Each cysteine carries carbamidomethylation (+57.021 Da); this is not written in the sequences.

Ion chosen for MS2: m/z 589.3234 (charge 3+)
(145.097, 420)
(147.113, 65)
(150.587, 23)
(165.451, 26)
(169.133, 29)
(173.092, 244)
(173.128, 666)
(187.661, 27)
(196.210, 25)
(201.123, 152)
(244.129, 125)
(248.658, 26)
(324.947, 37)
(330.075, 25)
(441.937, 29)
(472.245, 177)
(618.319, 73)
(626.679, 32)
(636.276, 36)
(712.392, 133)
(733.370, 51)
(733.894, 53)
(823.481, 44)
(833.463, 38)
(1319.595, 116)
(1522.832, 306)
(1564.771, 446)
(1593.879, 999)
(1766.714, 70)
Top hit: TAAVARPGVPLDEREGK
Estimated confidence: 90%
Elemental formula: C75H128N24O25; Monoisotopic mass: 1764.9482 Da; Precursor error: +0.1 ppm; Share of listed intensity explained: 58%; Cleavages seen: 6 of 16; Protein match: Propionyl-CoA carboxylase alpha chain, mitochondrial (pcca-1, Q19842); Species: Caenorhabditis elegans; Observed mass: 1764.948 Da; Cleavage: one end was not made by the enzyme; Residues whose order the peaks leave open: T1-A2, A5-V9, P10-D12, E13-G16
Identified fragments:
145.097 → a2
147.113 → y1
173.092 → b2
244.129 → b3
472.245 → y8++
618.319 → y5
712.392 → y13++
823.481 → b9
1522.832 → y14
1593.879 → y15

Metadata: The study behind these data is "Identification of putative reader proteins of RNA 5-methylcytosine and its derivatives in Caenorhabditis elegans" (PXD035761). This sample is of Caenorhabditis elegans origin. The sample: material: whole worm lysate, RNA bait pulldown; time: gravid adult; medium: NGM plates with E. coli HB101. Digestion protease: trypsin. Instrument = Q Exactive. The peak lists were processed by MaxQuant, which moves fragments of known charge to their 1+ m/z.